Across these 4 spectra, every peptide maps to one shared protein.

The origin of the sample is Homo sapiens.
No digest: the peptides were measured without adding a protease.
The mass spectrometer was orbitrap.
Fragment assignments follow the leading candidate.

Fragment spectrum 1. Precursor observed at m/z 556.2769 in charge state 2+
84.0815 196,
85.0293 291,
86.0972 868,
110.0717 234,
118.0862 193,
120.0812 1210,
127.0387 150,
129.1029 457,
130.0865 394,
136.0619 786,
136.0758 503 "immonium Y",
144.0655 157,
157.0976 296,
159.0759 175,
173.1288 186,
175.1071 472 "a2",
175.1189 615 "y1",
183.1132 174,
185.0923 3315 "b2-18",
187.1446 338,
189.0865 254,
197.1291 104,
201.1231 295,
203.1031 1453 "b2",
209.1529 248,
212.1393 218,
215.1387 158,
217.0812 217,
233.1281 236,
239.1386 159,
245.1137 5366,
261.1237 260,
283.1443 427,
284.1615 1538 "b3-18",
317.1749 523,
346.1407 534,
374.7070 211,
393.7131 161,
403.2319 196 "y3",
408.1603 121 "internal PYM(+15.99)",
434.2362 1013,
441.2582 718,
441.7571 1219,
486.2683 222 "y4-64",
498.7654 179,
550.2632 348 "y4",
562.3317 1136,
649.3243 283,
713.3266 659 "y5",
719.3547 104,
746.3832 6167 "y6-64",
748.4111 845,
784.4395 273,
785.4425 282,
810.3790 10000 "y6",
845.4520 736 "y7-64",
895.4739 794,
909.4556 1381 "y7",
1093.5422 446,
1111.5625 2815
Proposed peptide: TTVPYM(+15.99)VER
Confidence: 99%
Apparently also in the isolation window: DTFWKGTTR (2+), giving b2 217.0812, y4 434.2362, y5 562.3317, y6 748.4111, y7 895.4739

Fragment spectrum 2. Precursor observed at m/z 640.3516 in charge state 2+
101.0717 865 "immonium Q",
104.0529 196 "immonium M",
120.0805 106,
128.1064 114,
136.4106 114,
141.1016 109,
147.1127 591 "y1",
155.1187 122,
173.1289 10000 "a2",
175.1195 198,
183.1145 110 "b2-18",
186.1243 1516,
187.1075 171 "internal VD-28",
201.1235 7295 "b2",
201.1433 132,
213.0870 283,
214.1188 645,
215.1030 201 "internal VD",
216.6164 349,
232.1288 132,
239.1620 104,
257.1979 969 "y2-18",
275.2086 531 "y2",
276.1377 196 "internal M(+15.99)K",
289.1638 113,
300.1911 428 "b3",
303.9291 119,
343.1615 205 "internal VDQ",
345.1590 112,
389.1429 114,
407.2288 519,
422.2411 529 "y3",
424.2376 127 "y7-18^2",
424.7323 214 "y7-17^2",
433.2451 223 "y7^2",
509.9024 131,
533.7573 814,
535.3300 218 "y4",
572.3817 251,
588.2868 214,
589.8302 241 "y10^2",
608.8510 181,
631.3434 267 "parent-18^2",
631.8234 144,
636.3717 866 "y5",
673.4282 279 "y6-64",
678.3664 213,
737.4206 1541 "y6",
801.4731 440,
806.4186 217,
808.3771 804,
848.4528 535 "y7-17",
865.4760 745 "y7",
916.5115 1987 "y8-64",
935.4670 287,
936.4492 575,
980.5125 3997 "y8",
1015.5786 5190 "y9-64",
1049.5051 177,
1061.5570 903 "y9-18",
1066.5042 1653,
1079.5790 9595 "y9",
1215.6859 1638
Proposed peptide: TVVDQTTLM(+15.99)KK
Confidence: 99%

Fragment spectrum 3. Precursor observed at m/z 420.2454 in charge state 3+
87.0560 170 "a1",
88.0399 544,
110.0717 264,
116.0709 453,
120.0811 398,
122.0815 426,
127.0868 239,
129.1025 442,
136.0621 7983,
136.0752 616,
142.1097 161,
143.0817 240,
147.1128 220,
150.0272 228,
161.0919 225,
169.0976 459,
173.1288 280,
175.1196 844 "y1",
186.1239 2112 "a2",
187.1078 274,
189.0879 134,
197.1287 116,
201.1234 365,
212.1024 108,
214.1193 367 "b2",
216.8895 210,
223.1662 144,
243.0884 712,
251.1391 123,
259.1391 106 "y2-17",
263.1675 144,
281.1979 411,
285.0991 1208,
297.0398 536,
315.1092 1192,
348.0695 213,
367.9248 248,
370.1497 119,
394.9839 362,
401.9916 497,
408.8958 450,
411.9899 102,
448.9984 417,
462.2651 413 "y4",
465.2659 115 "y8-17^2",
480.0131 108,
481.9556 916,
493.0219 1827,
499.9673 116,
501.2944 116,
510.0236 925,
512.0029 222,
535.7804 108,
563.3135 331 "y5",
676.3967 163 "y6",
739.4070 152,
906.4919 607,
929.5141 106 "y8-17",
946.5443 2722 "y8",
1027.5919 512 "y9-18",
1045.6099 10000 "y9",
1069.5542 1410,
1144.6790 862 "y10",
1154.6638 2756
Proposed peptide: NVVNRLTSVTR
Confidence: 99%

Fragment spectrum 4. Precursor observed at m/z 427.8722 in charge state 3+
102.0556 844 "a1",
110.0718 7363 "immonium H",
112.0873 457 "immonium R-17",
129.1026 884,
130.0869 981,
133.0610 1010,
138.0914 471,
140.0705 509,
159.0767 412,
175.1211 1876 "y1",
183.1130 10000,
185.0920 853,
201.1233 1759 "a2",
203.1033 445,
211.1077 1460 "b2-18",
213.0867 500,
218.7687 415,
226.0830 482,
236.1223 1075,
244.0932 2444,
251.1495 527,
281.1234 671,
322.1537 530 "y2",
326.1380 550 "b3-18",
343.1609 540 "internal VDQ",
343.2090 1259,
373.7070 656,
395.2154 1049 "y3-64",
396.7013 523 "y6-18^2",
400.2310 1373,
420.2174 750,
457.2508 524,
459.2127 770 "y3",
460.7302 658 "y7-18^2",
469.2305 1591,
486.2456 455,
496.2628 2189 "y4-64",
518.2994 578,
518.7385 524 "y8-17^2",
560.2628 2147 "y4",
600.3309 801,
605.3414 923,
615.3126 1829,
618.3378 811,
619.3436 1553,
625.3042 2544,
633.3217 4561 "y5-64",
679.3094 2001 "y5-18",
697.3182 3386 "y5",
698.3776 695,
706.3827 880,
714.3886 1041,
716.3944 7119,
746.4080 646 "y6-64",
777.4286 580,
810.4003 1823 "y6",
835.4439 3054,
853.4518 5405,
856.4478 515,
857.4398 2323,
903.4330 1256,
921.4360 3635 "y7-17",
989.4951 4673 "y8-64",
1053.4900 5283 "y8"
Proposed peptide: EVDQIHTHM(+15.99)R
Confidence: 99%

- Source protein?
  Transformation/transcription domain-associated protein (TRRAP, Q9Y4A5).